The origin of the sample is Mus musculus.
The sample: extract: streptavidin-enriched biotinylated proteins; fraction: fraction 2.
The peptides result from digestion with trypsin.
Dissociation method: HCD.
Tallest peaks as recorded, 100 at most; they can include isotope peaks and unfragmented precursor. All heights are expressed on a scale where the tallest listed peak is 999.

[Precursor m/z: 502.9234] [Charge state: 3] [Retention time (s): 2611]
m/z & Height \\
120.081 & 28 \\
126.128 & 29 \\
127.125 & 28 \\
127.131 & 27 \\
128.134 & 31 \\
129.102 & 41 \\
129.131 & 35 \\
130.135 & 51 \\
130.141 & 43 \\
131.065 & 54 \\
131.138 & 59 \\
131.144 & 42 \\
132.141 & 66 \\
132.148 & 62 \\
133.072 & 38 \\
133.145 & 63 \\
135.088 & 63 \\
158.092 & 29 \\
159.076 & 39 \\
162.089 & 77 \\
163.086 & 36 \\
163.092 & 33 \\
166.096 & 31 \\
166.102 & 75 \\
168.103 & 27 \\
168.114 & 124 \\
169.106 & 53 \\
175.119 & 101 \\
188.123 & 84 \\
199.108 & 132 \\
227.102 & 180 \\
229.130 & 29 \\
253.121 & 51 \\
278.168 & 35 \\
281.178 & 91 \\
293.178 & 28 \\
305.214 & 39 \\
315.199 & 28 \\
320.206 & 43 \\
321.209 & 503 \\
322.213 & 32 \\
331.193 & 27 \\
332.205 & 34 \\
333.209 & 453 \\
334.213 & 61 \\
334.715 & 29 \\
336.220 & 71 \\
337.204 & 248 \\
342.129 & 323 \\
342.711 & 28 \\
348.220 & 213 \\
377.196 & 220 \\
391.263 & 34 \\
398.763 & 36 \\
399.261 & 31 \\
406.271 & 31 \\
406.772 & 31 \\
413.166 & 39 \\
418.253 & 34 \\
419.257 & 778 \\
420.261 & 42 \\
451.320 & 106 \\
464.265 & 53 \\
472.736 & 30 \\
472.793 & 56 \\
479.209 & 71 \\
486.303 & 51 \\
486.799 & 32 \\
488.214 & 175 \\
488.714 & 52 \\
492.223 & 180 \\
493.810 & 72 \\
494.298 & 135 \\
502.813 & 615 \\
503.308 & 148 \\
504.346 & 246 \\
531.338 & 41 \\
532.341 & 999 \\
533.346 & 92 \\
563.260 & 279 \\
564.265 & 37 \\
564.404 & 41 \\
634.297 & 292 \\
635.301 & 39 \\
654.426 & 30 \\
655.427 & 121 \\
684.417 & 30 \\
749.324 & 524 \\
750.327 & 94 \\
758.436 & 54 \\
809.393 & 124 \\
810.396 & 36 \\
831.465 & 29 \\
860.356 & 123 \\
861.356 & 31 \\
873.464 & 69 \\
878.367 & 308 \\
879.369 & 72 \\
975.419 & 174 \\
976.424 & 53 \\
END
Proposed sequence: [TMTpro]-NIPEDAADMAR [very high, 99%]
Modified residues: a TMTpro tag on the N-terminus; Molecular formula: C56[13C]7H104N16[15N]2O22S; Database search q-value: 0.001; Taxon: Mus musculus
Annotated peaks: 126.128 = tag reporter | 127.125 = tag reporter | 127.131 = tag reporter | 128.134 = tag reporter | 129.131 = tag reporter | 130.135 = tag reporter | 130.141 = tag reporter | 131.138 = tag reporter | 131.144 = tag reporter | 132.141 = tag reporter | 132.148 = tag reporter | 133.145 = tag reporter | 158.092 = y1-17 | 175.119 = y1 | 199.108 = internal PE-28 | 227.102 = internal PE | 229.130 = y2-17 | 305.214 = intact tag | 342.129 = internal PED | 377.196 = y3 | 391.263 = a1 | 413.166 = internal PEDA | 419.257 = b1 | 420.261 = b1 M+1 | 479.209 = y9-18^2 | 488.214 = y9^2 | 488.714 = y9^2 M+1 | 492.223 = y4 | 532.341 = b2 | 533.346 = b2 M+1 | 563.260 = y5 | 564.265 = y5 M+1 | 634.297 = y6 | 635.301 = y6 M+1 | 749.324 = y7 | 750.327 = y7 M+1 | 758.436 = b4 | 860.356 = y8-18 | 861.356 = y8-18 M+1 | 873.464 = b5 | 878.367 = y8 | 879.369 = y8 M+1 | 975.419 = y9 | 976.424 = y9 M+1